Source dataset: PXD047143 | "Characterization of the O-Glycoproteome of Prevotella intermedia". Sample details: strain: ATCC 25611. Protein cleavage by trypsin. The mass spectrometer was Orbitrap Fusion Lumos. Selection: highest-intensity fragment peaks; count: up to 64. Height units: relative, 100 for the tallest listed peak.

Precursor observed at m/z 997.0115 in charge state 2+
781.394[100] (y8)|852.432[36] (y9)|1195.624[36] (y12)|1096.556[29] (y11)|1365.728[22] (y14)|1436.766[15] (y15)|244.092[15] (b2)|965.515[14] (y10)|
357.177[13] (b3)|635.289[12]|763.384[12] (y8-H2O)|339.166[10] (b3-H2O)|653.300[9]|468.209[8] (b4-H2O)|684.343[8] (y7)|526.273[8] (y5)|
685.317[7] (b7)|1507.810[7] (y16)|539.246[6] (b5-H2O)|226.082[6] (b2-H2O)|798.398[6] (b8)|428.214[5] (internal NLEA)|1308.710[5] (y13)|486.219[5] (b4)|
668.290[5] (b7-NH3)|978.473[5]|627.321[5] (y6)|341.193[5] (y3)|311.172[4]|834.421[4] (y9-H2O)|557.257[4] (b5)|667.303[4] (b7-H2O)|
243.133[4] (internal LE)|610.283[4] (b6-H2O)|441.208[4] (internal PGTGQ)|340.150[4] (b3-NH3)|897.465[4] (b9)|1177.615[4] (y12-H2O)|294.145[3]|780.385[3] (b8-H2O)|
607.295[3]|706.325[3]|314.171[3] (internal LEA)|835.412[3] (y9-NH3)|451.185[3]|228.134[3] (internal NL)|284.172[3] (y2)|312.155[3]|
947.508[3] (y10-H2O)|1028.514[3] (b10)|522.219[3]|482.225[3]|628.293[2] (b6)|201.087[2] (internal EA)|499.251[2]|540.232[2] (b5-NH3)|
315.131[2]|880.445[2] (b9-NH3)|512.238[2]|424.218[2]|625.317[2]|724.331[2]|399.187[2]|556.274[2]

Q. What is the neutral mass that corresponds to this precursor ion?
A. It is 1992.008 Da, since (m/z − 1.00728) × 2 gives that value.

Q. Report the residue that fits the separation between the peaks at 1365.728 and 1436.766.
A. Peak-to-peak difference 71.038; matches alanine (A), residue mass 71.037.

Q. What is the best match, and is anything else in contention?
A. ENLEAAGIVMLAPGTGQGHK (secure)

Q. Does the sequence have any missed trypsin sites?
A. Zero missed sites.

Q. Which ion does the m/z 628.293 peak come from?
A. The ion b6 gives the peak at m/z 628.293; it corresponds to the first 6 residues (ENLEAA), charge 1+.

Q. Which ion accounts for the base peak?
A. At m/z 781.394: y8, corresponding to the last 8 residues (PGTGQGHK), charge 1+.

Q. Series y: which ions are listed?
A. y2, y3, y5, y6, y7, y8, y9, y10, y11, y12, y13, y14, y15 and y16.